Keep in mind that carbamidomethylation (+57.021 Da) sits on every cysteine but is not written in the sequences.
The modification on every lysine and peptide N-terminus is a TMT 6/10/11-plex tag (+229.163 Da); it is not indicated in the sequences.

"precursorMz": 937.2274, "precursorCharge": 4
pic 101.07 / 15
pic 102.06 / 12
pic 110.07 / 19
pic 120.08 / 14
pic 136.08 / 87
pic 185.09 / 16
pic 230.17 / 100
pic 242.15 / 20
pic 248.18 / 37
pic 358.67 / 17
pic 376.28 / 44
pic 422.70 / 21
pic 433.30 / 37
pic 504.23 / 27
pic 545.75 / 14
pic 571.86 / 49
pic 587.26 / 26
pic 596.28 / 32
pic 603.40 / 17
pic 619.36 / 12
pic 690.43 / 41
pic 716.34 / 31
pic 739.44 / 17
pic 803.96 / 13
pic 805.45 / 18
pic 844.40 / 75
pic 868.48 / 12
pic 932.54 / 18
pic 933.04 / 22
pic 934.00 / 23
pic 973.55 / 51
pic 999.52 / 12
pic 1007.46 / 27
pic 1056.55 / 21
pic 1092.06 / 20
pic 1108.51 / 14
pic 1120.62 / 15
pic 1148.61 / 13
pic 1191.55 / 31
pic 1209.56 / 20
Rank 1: DNQEQYTTIQIANMMEEKFPADSGLGK, high, 99%
Chemical formula: C154[13C]12H264N37[15N]3O53S2
Calculated monoisotopic mass: 3744.8947 Da
Matched intensity: 71%
Neutral mass: 3744.880 Da
Peak labels: 376.28 is y1; 433.30 is y2; 603.40 is y4; 690.43 is y5; 973.55 is y8; 1120.62 is y9; 739.44 is y10 2+; 803.96 is y11 2+; 868.48 is y12 2+; 934.00 is y13 2+; 999.52 is y14 2+; 1056.55 is y15 2+; 1092.06 is y16 2+; 1148.61 is y17 2+; 716.34 is b4; 844.40 is b5; 1007.46 is b6; 1108.51 is b7; 1209.56 is b8; 1191.55 is b8-H2O; 242.15 is int. IQ; 101.07 is immonium Q; 102.06 is immonium E; 120.08 is immonium F; 136.08 is immonium Y; 230.17 is intact tag

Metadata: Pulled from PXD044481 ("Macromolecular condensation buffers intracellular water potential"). The material is from Mus musculus. Experimental condition: material: primary lung fibroblasts; tmt channels: control, hypoosmotic, hyperosmotic, low temperature, high temperature (duplicates) mixed in one run. Cleavage enzyme: trypsin. Instrument and fragmentation method: Q Exactive, HCD.